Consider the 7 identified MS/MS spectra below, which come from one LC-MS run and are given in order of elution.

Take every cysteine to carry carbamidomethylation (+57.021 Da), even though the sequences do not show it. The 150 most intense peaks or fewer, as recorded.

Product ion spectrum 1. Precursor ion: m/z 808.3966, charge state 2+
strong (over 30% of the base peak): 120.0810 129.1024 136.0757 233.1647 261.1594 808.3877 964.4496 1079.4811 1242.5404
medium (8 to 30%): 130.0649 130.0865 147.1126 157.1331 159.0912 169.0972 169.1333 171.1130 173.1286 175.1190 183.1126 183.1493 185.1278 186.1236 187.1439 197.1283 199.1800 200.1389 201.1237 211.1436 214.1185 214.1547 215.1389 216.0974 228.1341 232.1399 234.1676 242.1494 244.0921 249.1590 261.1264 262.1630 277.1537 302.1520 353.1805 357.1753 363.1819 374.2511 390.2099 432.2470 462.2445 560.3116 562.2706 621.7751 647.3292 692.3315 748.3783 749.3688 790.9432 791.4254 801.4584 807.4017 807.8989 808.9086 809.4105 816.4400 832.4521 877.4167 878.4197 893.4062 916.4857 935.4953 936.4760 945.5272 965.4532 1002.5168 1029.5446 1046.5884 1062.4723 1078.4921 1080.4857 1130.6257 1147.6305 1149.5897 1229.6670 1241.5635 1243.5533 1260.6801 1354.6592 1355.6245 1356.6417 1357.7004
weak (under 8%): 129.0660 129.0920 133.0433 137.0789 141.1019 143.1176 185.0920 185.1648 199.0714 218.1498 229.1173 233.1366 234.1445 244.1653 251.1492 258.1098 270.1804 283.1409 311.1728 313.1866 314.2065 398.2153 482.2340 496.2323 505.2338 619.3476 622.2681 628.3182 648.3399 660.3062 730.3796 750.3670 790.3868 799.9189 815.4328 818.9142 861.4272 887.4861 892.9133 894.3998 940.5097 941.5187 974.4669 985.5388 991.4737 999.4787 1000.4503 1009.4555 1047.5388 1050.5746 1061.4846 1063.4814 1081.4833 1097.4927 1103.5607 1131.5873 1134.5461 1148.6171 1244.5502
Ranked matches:
- LFLYN[Deamidated]SETGQVMGR - secure
Peaks accounted for:
120.0810 imm F
136.0757 imm Y
137.0789 imm Y+i
175.1190 y1
232.1399 y2
233.1647 a2
234.1676 a2+i
261.1594 b2
262.1630 b2+i
363.1819 y3
462.2445 y4
621.7751 y11^2
647.3292 y6
748.3783 y7
808.3877 precursor^2
877.4167 y8
878.4197 y8+i
964.4496 y9
965.4532 y9+i
1009.4555 b9-NH3
1079.4811 y10
1080.4857 y10+i
1081.4833 y10+2i
1242.5404 y11
1243.5533 y11+i
1244.5502 y11+2i
1355.6245 y12

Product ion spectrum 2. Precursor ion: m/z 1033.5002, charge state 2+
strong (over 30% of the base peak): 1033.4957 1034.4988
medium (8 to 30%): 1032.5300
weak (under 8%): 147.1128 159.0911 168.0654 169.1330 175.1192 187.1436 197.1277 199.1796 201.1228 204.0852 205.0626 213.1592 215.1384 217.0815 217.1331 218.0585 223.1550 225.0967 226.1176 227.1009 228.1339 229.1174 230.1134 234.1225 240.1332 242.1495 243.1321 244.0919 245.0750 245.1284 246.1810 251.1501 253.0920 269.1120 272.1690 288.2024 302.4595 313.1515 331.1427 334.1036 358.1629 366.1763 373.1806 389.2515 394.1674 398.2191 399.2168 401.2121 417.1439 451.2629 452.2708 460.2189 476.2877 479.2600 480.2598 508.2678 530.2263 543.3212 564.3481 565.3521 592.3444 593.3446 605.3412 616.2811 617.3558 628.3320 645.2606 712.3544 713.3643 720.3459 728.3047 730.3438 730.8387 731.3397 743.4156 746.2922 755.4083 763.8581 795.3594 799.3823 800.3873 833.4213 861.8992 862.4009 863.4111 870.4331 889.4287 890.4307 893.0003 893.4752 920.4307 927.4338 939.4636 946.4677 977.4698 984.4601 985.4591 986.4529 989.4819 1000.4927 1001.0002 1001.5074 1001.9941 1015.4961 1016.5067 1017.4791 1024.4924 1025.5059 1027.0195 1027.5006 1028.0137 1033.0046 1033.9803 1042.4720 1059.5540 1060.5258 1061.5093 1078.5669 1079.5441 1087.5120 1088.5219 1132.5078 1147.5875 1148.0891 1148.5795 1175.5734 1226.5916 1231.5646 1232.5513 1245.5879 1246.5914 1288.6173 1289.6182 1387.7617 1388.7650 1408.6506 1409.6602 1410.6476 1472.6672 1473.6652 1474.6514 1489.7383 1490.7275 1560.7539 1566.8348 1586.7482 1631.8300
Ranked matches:
- LIDHIYDDM[Oxidation]VIDEMVVK picked at isotope +2 - secure
Peaks accounted for:
147.1128 y1
199.1796 a2
246.1810 y2
451.2629 a4
452.2708 a4+i
476.2877 y4
479.2600 b4
480.2598 b4+i
564.3481 a5
565.3521 a5+i
592.3444 b5
593.3446 b5+i
616.2811 b10^2
730.3438 b12^2
730.8387 b12^2+i
731.3397 b12^2+2i
755.4083 b6
861.8992 y14^2
862.4009 y14^2+i
870.4331 b7
985.4591 b8
1079.5441 y9
1132.5078 b9
1231.5646 b10
1472.6672 y12
1473.6652 y12+i

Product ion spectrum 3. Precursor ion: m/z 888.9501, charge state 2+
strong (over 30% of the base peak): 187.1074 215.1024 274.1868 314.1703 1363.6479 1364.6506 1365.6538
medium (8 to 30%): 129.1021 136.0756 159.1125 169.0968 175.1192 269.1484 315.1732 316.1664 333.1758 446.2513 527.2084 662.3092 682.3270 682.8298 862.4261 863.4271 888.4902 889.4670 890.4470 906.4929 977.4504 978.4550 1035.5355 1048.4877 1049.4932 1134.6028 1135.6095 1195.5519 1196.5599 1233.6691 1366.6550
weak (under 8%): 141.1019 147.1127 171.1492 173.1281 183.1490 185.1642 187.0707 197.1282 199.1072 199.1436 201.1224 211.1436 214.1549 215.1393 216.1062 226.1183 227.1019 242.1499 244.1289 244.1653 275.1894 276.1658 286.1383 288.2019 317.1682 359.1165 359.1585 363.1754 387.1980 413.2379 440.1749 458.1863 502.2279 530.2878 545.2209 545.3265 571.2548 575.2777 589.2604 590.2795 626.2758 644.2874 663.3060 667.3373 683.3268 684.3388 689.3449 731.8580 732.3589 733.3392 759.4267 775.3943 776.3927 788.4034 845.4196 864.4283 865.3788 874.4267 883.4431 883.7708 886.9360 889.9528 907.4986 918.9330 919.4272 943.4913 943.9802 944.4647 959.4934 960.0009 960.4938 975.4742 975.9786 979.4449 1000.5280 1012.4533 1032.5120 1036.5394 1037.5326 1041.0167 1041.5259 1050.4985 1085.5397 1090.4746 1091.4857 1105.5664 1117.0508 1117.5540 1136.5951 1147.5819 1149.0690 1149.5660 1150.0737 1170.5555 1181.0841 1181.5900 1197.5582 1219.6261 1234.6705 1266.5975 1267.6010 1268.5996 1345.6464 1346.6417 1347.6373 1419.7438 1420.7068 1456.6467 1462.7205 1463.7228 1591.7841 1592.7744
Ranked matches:
- DVVVPAFADSISEGDVR picked at isotope +1 - secure
Peaks accounted for:
141.1019 int(PA-CO)
169.0968 int(PA)
171.1492 int(VV-CO)
173.1281 int(SI-CO)
175.1192 y1
187.0707 int(AD)
187.1074 a2
197.1282 int(VP)
199.1436 int(VV)
201.1224 int(SI)
215.1024 b2
216.1062 b2+i
274.1868 y2
275.1894 y2+i
314.1703 b3
315.1732 b3+i
316.1664 int(PAF)
317.1682 int(PAF)+i
413.2379 b4
502.2279 int(PAFAD)
575.2777 y5
589.2604 int(PAFADS)
662.3092 y6
682.3270 y13^2
682.8298 y13^2+i
683.3268 y13^2+2i
731.8580 y14^2
732.3589 y14^2+i
775.3943 y7
776.3927 y7+i
862.4261 y8
863.4271 y8+i
864.4283 y8+2i
977.4504 y9
978.4550 y9+i
1048.4877 y10
1049.4932 y10+i
1050.4985 y10+2i
1195.5519 y11
1196.5599 y11+i
1197.5582 y11+2i
1266.5975 y12
1267.6010 y12+i
1268.5996 y12+2i
1345.6464 y13-H2O
1346.6417 y13-H2O+i
1347.6373 y13-H2O+2i
1363.6479 y13
1364.6506 y13+i
1365.6538 y13+2i
1366.6550 y13+3i
1462.7205 y14
1463.7228 y14+i

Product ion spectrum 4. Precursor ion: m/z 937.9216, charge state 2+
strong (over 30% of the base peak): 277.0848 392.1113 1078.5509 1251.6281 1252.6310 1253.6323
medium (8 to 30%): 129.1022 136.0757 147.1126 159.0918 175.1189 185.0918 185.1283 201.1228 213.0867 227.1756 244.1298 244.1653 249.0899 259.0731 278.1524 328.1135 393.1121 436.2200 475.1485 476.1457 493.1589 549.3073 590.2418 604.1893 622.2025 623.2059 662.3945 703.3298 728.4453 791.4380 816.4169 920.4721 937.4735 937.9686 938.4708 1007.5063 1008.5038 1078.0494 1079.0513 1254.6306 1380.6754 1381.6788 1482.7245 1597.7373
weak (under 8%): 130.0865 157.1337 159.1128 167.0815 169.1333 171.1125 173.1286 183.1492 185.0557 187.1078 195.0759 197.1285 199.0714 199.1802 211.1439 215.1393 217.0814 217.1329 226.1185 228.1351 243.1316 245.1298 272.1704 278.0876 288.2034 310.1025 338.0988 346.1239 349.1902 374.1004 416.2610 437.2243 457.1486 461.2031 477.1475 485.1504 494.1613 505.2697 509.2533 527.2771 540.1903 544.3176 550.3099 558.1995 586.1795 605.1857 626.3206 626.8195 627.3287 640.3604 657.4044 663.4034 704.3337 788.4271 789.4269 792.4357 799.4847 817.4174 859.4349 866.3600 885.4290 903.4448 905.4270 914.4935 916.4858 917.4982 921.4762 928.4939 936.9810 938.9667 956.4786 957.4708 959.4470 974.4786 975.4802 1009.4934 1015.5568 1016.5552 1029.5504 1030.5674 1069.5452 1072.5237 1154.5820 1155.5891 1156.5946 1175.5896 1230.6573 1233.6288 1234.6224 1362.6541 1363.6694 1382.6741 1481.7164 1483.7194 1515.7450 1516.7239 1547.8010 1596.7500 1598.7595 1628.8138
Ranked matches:
- M[Oxidation]EDTEPFSEELLSAMK picked at isotope +2 - secure
Peaks accounted for:
129.1022 y1-H2O
130.0865 y1-NH3
147.1126 y1
173.1286 int(LS-CO)
199.0714 int(DT-H2O)
199.1802 int(LL-CO)
201.1228 int(LS)
213.0867 b2-CH4SO
215.1393 int(EL-CO)
217.0814 int(DT)
217.1329 int(PF-CO)
227.1756 int(LL)
243.1316 int(EL)
245.1298 int(PF)
249.0899 a2
259.0731 b2-H2O
277.0848 b2
278.0876 b2+i
278.1524 y2
328.1135 b3-CH4SO
346.1239 int(EDT)
349.1902 y3
374.1004 b3-H2O
392.1113 b3
393.1121 b3+i
436.2200 y4
437.2243 y4+i
461.2031 int(EPFS)
475.1485 b4-H2O
493.1589 b4
494.1613 b4+i
549.3073 y5
550.3099 y5+i
558.1995 b5-CH4SO
590.2418 int(PFSEE)
604.1893 b5-H2O
622.2025 b5
623.2059 b5+i
626.3206 y11^2
626.8195 y11^2+i
662.3945 y6
663.4034 y6+i
703.3298 int(PFSEEL)
704.3337 int(PFSEEL)+i
791.4380 y7
792.4357 y7+i
903.4448 y8-NH3
920.4721 y8
921.4762 y8+i
1007.5063 y9
1008.5038 y9+i
1154.5820 y10
1155.5891 y10+i
1156.5946 y10+2i
1233.6288 y11-H2O
1234.6224 y11-H2O+i
1251.6281 y11
1252.6310 y11+i
1253.6323 y11+2i
1254.6306 y11+3i
1362.6541 y12-H2O
1380.6754 y12
1381.6788 y12+i
1382.6741 y12+2i
1481.7164 y13
1482.7245 y13+i
1483.7194 y13+2i
1596.7500 y14

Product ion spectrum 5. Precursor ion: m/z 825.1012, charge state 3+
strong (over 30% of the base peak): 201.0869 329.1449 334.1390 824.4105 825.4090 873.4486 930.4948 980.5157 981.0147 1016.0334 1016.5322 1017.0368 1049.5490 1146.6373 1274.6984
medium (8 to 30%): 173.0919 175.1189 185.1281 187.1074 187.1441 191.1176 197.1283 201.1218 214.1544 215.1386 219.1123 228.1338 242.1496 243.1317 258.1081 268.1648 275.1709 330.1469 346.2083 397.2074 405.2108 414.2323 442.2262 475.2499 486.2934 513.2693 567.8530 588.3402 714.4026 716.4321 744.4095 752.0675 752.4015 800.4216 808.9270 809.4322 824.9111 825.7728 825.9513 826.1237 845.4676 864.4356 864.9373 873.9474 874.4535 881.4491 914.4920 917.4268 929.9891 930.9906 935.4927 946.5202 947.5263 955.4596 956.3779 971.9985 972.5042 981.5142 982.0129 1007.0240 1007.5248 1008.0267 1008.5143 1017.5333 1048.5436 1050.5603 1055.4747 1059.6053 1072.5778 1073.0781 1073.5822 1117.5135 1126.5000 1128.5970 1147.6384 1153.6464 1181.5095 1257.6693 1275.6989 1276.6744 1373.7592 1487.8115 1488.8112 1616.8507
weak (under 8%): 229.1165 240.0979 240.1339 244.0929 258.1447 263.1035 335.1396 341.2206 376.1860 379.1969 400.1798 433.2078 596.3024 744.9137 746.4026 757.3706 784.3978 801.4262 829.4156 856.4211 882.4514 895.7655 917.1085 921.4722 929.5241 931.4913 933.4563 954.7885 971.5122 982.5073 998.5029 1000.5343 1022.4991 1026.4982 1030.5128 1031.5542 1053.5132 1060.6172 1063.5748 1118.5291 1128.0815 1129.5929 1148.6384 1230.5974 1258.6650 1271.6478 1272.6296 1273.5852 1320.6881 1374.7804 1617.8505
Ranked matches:
- AEQIATLEENVQSLTEKLEAQK picked at isotope +1 - secure
Peaks accounted for:
173.0919 a2
185.1281 int(IA)
187.1441 int(TL-CO)
197.1283 int(TL-H2O)
201.0869 b2
201.1218 int(SL)
214.1544 int(QI-CO)
215.1386 int(TL)
228.1338 int(VQ)
240.0979 int(EQ-H2O)
242.1496 int(QI)
243.1317 int(LE)
244.0929 int(EN)
258.1081 int(EQ)
258.1447 y2-NH3
275.1709 y2
329.1449 b3
330.1469 b3+i
346.2083 y3
414.2323 y7-H2O^2
442.2262 b4
475.2499 y4
513.2693 b5
588.3402 y5
596.3024 b6-H2O
716.4321 y6
744.4095 y13^2
744.9137 y13^2+i
800.4216 y14-NH3^2
808.9270 y14^2
809.4322 y14^2+i
845.4676 y7
864.4356 y15-H2O^2
864.9373 y15-H2O^2+i
873.4486 y15^2
873.9474 y15^2+i
874.4535 y15^2+2i
921.4722 y16-NH3^2
929.9891 y16^2
930.4948 y16^2+i
930.9906 y16^2+2i
931.4913 y16^2+3i
946.5202 y8
947.5263 y8+i
971.5122 y17-H2O^2
971.9985 y17-NH3^2
972.5042 y17-NH3^2+i
980.5157 y17^2
981.0147 y17^2+i
981.5142 y17^2+2i
982.0129 y17^2+3i
1007.0240 y18-H2O^2
1007.5248 y18-H2O^2+i
1008.0267 y18-H2O^2+2i
1016.0334 y18^2
1016.5322 y18^2+i
1017.0368 y18^2+2i
1017.5333 y18^2+3i
1059.6053 y9
1060.6172 y9+i
1063.5748 y19-H2O^2
1072.5778 y19^2
1073.0781 y19^2+i
1073.5822 y19^2+2i
1128.0815 y20-NH3^2
1146.6373 y10
1147.6384 y10+i
1148.6384 y10+2i
1257.6693 y11-NH3
1258.6650 y11-NH3+i
1274.6984 y11
1275.6989 y11+i
1373.7592 y12
1487.8115 y13
1488.8112 y13+i
1616.8507 y14
1617.8505 y14+i

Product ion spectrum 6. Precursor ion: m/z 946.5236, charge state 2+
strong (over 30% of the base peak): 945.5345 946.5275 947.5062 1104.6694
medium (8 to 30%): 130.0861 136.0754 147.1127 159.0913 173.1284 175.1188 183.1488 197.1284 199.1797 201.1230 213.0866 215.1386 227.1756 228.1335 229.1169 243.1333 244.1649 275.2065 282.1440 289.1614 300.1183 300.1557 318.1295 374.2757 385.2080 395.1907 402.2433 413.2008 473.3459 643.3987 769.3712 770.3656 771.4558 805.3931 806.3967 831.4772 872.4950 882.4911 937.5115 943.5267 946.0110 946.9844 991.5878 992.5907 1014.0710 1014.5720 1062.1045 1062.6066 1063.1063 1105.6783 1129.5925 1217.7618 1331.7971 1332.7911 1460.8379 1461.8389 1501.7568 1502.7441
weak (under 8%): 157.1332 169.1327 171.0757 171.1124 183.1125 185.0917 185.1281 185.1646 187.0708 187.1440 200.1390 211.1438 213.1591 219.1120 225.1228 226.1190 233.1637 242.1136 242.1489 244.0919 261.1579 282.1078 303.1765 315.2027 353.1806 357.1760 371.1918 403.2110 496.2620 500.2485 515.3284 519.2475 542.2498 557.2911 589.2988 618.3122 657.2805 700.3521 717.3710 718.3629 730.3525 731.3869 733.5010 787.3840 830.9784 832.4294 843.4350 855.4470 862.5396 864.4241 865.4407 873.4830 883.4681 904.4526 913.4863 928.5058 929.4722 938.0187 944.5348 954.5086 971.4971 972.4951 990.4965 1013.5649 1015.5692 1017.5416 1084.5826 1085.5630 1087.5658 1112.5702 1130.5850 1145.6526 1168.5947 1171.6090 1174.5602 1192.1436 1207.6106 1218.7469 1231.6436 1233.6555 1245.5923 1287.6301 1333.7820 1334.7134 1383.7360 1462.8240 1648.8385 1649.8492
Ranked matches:
- ETSLENLIEEFIVVKK picked at isotope +1 - secure
Peaks accounted for:
130.0861 y1-NH3
147.1127 y1
213.0866 b2-H2O
275.2065 y2
300.1183 b3-H2O
318.1295 b3
357.1760 int(LEN)
374.2757 y3
413.2008 b4-H2O
473.3459 y4
519.2475 int(IEEF)
542.2498 b5-H2O
657.2805 b6-NH3
733.5010 y6
769.3712 b7-H2O
787.3840 b7
830.9784 y14^2
831.4772 y14^2+i
862.5396 y7
872.4950 y15-H2O^2
937.5115 precursor-NH3^2
938.0187 precursor-NH3^2+i
991.5878 y8
992.5907 y8+i
1104.6694 y9
1105.6783 y9+i
1217.7618 y10
1331.7971 y11
1332.7911 y11+i
1460.8379 y12
1461.8389 y12+i

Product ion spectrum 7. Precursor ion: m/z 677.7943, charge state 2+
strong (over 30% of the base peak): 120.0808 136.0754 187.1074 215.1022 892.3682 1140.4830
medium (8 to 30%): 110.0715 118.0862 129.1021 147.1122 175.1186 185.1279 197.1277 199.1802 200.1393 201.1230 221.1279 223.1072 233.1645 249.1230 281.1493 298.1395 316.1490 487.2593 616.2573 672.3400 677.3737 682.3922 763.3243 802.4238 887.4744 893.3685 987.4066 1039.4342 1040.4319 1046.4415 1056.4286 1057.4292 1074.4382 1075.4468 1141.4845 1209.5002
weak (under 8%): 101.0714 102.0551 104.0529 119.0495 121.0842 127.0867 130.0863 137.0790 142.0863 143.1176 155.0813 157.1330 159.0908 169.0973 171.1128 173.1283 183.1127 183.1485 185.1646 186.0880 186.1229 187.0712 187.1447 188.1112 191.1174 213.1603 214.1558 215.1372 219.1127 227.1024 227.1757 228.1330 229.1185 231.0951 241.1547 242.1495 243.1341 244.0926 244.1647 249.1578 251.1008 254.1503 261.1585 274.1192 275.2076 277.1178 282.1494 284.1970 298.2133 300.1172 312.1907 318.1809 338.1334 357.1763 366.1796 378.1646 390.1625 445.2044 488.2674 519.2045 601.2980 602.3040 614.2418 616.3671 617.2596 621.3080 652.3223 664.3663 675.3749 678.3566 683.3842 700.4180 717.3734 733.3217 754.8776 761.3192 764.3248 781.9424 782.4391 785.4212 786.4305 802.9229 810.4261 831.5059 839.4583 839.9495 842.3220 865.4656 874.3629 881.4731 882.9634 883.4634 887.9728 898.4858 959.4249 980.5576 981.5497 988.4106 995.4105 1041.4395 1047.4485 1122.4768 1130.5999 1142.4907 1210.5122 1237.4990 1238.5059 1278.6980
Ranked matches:
- DVTFEFPESYV plus a sodium ion in place of a proton (+21.982 Da), site not determined - probable
Peaks accounted for:
102.0551 imm E
118.0862 y1
120.0808 imm F
121.0842 imm F+i
136.0754 imm Y
137.0790 imm Y+i
173.1283 int(VT-CO)
183.1127 int(VT-H2O)
187.1074 a2
188.1112 a2+i
201.1230 int(VT)
215.1022 b2
221.1279 int(TF-CO)
223.1072 int(SY-CO)
249.1230 int(TF)
251.1008 int(SY)
277.1178 int(FE)
281.1493 y2
298.1395 b3-H2O
316.1490 b3
378.1646 int(TFE)
445.2044 b4-H2O
519.2045 y4
616.2573 y5
617.2596 y5+i
763.3243 y6
764.3248 y6+i
874.3629 y7-H2O
892.3682 y7
893.3685 y7+i
987.4066 b8
988.4106 b8+i
1039.4342 y8
1040.4319 y8+i
1041.4395 y8+2i
1046.4415 a9
1047.4485 a9+i
1056.4286 b9-H2O
1057.4292 b9-H2O+i
1074.4382 b9
1075.4468 b9+i
1122.4768 y9-H2O
1140.4830 y9
1141.4845 y9+i
1142.4907 y9+2i
1209.5002 a10
1210.5122 a10+i
1237.4990 b10
1238.5059 b10+i

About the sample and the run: The biological source of the sample is Nasonia vitripennis. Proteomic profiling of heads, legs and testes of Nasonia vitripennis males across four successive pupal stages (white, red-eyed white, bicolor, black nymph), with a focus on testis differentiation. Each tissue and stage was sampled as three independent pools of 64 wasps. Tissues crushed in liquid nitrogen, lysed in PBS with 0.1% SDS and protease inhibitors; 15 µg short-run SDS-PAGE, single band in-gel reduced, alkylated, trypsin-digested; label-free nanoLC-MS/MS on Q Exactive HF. The sample was digested using trypsin. Instrument: Q Exactive HF.